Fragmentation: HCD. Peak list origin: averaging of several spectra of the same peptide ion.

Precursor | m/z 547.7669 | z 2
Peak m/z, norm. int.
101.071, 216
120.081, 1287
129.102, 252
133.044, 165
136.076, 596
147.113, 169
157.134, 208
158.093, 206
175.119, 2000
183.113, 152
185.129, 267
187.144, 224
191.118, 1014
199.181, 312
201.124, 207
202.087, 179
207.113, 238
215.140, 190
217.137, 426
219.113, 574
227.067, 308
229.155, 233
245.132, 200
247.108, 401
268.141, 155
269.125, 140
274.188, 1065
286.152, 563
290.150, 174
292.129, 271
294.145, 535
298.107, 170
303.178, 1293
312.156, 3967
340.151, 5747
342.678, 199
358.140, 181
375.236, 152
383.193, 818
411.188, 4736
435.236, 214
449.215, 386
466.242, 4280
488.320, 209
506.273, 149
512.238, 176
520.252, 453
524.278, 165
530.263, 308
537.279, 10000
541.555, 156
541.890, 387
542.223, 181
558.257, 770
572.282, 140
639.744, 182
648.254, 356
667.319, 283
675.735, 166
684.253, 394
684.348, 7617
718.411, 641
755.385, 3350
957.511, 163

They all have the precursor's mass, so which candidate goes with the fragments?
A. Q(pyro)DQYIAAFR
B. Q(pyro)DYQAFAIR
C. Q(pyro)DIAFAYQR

The answer is C. Matching the b and y ions to the spectrum gives 2 for A, 2 for B and 11 for C.

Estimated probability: 99%
Marked peaks: 175.119 y_1+, 303.178 y_2+, 466.242 y_3+, 537.279 y_4+, 684.348 y_5+, 342.678 y_5++, 755.385 y_6+, 227.067 b_2+, 340.151 b_3+, 411.188 b_4+, 558.257 b_5+, 158.093 y_1-NH3+, 286.152 y_2-NH3+, 449.215 y_3-NH3+, 520.252 y_4-NH3+, 667.319 y_5-NH3+, 312.156 a_3+, 383.193 a_4+, 530.263 a_5+, 157.134 int(IA-CO), 185.129 int(IA), 191.118 int(AF-CO), 219.113 int(AF), 290.150 int(AFA), 292.129 int(YQ), 101.071 imm Q, 120.081 imm F, 136.076 imm Y